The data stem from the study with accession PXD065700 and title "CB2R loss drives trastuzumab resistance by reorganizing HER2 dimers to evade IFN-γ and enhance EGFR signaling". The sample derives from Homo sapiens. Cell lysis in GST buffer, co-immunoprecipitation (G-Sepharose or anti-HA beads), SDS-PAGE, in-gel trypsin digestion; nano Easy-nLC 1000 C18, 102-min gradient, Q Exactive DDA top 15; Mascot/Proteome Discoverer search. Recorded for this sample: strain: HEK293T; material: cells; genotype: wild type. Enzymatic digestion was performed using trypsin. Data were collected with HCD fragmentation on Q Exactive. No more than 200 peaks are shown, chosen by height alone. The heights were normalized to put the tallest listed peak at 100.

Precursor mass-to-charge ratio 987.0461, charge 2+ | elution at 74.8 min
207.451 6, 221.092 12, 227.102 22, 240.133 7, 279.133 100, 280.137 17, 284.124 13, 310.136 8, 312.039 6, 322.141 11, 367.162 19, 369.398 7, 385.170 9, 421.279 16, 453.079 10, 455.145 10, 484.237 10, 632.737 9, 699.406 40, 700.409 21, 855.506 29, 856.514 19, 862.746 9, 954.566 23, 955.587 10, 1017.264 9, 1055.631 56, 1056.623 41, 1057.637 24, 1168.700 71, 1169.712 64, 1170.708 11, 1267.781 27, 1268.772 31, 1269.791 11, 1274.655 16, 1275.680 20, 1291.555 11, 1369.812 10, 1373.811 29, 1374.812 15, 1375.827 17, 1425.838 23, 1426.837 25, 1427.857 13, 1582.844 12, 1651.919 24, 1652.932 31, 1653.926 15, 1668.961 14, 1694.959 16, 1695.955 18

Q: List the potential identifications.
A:
#1 GYTPEGTVLTVRPPLLPY, confident

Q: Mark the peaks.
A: 279.13: y2 +PY | 699.41: y6 | 855.51: y7 +R | 954.57: y8 +V | 1055.63: y9 +T | 1168.70: y10 +L | 1267.78: y11 +V | 1425.84: y13 +GT | 1651.92: y15 +PE | 221.09: b2 +GY | 322.14: b3 +T | 1274.66: b12 | 1694.96: b16 | 227.10: int. PE | 284.12: int. PEG | 385.17: int. TPEG | 421.28: int. PPLL | 484.24: int. PEGTV | 280.14: y2 M+1 | 700.41: y6 M+1 | 856.51: y7 M+1 | 1169.71: y10 M+1 | 1170.71: y10 M+2 | 1426.84: y13 M+1 | 1652.93: y15 M+1 | 1653.93: y15 M+2 | 1695.96: b16 M+1